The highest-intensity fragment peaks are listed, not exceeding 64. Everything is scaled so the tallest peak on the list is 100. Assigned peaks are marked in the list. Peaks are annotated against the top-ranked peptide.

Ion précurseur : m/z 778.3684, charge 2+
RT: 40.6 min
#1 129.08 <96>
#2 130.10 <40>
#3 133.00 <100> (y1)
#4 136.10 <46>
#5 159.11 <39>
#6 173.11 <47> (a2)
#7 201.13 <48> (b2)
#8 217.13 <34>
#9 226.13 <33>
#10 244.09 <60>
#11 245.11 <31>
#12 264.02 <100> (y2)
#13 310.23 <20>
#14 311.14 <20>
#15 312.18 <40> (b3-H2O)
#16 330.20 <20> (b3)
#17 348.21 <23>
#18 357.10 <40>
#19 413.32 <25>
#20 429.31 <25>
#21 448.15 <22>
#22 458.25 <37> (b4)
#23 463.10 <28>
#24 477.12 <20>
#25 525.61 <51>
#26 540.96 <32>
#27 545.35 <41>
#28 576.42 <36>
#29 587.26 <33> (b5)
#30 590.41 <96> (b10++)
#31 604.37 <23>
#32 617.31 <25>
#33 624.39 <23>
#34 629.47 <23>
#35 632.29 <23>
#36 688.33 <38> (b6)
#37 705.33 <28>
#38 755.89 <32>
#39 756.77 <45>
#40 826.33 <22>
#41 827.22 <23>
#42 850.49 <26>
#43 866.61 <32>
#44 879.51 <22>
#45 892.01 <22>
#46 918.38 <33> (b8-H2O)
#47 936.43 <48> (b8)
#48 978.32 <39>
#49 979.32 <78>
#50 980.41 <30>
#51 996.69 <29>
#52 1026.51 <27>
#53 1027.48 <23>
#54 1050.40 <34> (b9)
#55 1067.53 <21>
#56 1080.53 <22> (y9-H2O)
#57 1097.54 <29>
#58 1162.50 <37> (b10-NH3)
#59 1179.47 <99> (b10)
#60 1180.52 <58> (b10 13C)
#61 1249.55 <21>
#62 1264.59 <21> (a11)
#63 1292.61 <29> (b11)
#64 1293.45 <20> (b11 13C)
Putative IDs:
1. VTEKETTFNELMN (prob. 99%)
Calculated monoisotopic mass: 1554.7236 Da | Matched intensity: 40% | Backbone bonds with an ion: 10 of 12 | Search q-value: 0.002 | Measured neutral mass: 1554.722 Da | Peptide ends: one end was not made by the enzyme

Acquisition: Proteins were digested with trypsin. How were the spectra acquired? On Orbitrap Fusion, using HCD. Fragment masses are of low resolution, good to about 0.5 m/z.